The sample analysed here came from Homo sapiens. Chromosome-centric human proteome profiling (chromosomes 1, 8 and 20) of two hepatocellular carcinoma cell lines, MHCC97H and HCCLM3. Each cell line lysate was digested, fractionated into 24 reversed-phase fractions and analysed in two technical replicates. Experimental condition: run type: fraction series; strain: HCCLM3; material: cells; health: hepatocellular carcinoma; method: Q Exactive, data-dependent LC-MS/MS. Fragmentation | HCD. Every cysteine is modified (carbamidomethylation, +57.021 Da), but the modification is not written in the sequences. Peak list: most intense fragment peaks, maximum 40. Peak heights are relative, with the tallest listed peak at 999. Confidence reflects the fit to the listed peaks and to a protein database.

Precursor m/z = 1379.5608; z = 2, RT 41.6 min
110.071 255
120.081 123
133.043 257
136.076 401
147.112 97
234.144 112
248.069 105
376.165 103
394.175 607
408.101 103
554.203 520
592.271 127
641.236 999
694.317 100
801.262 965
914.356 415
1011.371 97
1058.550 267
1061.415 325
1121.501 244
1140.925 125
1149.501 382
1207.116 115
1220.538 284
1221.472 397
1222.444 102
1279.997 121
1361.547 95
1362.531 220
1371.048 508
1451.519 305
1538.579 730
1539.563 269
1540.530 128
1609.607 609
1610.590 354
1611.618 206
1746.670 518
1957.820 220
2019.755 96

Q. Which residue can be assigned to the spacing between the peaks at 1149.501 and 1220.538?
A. Spacing 71.037 -> alanine (A), residue mass 71.037.

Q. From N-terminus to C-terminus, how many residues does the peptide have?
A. 22 residues long.

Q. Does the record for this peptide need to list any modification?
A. No, nothing to report.

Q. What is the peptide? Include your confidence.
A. VTYNNFSWHASTECFLCSCCSK (very high, 99%)

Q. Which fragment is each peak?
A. y5 = 641.236 | y6 = 801.262 | y12 = 1538.579 | y13 = 1609.607 | y3 = 394.175 | y4 = 554.203 | y14 = 1746.670 | precursor-NH3++ = 1371.048 | y7 = 914.356 | immonium Y = 136.076 | y9 = 1221.472 | b9 = 1149.501 | y8 = 1061.415 | y11 = 1451.519 | b10 = 1220.538 | immonium C(cam) = 133.043 | immonium H = 110.071 | b16 = 1957.820 | b5 = 592.271 | y18++ = 1140.925 | immonium F = 120.081 | y2 = 234.144 | int(CS) = 248.069 | y3-H2O = 376.165 | int(CSC) = 408.101 | y1 = 147.112 | y16 = 2019.755

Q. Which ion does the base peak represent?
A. m/z 641.236 is identified as y5, representing the last 5 residues (SCCSK), charge 1+.

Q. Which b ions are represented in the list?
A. b5, b9, b10 and b16.

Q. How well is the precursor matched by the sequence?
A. Compared with the calculated m/z (1379.5613), the error amounts to -0.4 ppm.